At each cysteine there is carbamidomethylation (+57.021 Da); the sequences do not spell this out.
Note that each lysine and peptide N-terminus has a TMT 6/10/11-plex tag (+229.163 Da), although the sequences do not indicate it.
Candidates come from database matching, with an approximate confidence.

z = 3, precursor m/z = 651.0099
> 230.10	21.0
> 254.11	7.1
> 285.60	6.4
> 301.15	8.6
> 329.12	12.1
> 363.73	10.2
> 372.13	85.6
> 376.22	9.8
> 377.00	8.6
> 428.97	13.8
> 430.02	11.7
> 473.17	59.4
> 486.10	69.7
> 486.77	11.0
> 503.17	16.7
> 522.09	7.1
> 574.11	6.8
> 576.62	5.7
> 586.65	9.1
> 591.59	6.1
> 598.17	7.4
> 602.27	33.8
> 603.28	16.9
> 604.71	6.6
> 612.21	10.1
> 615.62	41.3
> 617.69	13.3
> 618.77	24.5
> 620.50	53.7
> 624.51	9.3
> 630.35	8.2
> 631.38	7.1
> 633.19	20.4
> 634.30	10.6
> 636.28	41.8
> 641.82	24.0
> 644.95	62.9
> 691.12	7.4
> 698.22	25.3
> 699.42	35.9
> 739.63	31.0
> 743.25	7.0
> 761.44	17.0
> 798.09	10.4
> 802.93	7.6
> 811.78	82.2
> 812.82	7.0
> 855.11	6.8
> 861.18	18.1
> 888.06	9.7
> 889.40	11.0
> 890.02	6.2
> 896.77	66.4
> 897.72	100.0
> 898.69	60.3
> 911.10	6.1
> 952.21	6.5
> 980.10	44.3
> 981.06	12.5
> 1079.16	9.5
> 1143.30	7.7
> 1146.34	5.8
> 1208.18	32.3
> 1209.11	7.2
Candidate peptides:
1. VTCTCEVENRPK, 99%
Calculated monoisotopic mass: 1950.0069 Da
Cleavages seen: 8 of 11
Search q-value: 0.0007
From protein: N-chimaerin (Chn1, Q91V57)
Residues: 33-44
Measured neutral mass: 1950.008 Da
Residues the ladder does not order: C3-T4, C5-E6, N9-R10
Fragment ions:
| m/z | ion |
|---|---|
| 329.12 | b1 |
| 372.13 | y4(2+) |
| 376.22 | y1 |
| 473.17 | y2 |
| 486.10 | y6(2+) |
| 604.71 | b8(2+) |
| 612.21 | y3-NH3 |
| 644.95 | p-H2O(3+) |
| 691.12 | b4 |
| 739.63 | b10(2+) |
| 743.25 | y4 |
| 761.44 | y10(2+) |
| 811.78 | y11(2+) |
| 980.10 | b6 |
| 981.06 | b6 iso1 |
| 1079.16 | b7 |
| 1208.18 | b8 |
| 1209.11 | b8 iso1 |

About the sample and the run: The sample was obtained from Mus musculus. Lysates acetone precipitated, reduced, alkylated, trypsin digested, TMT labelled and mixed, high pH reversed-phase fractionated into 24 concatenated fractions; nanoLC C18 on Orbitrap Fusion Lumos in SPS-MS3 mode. Protein digestion was performed with trypsin. The peptide ions were fragmented by CID. Fragment tolerance: 0.5 m/z.